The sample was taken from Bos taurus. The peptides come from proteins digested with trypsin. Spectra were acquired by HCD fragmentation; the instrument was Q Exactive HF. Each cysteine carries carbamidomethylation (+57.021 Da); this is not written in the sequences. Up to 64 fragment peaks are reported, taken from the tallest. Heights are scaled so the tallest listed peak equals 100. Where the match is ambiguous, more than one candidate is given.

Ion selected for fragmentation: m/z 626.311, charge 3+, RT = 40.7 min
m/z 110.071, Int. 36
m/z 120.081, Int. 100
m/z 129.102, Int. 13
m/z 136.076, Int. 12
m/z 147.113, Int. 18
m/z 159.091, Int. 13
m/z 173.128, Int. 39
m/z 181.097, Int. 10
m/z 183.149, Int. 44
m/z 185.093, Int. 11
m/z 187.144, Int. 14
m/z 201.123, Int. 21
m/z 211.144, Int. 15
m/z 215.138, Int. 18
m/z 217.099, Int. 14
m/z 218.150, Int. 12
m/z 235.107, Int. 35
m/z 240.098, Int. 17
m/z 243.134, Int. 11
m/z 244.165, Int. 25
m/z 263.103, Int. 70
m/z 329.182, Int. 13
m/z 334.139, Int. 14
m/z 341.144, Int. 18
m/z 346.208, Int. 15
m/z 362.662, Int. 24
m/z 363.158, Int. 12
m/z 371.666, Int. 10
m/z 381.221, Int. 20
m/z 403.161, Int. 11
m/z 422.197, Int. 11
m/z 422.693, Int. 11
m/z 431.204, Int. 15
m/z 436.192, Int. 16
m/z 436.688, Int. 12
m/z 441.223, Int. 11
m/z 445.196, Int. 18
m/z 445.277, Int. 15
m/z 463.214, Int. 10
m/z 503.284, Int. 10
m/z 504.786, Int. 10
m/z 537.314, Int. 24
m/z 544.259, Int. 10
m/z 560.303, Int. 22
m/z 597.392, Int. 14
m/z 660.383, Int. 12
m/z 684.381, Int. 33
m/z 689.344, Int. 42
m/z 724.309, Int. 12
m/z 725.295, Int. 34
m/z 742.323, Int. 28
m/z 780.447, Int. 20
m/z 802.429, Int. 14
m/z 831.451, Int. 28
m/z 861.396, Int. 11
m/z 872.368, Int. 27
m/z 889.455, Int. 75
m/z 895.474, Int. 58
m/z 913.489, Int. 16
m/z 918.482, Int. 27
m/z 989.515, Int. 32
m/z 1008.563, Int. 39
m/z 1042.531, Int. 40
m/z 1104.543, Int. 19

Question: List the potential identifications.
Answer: QTNHFNFVSLEDVQAK
P(correct): 0.99
Next best: none

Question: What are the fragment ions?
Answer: H immonium 110.071, F immonium 120.081, y(1)-18 129.102, y(1) 147.113, y(2)-17 201.123, y(2) 218.150, y(3)-17 329.182, y(3) 346.208, b(6)-18^2 362.662, b(6)-17^2 363.158, b(6)^2 371.666, b(7)-18^2 436.192, b(7)-17^2 436.688, b(7)^2 445.196, y(4) 445.277, y(5) 560.303, y(6) 689.344, b(6)-18 724.309, b(6)-17 725.295, b(6) 742.323, y(7) 802.429, b(7)-17 872.368, y(8) 889.455

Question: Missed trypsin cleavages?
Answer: The peptide contains none.

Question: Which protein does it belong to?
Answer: Serpin domain-containing protein (LOC519132, A0AAA9SCI0), residues 214 to 229.

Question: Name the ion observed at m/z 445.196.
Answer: The peak at m/z 445.196 comes from b(7)^2, that is, the first 7 residues (QTNHFNF), charge 2+.

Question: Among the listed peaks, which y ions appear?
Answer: y1, y2, y3, y4, y5, y6, y7 and y8.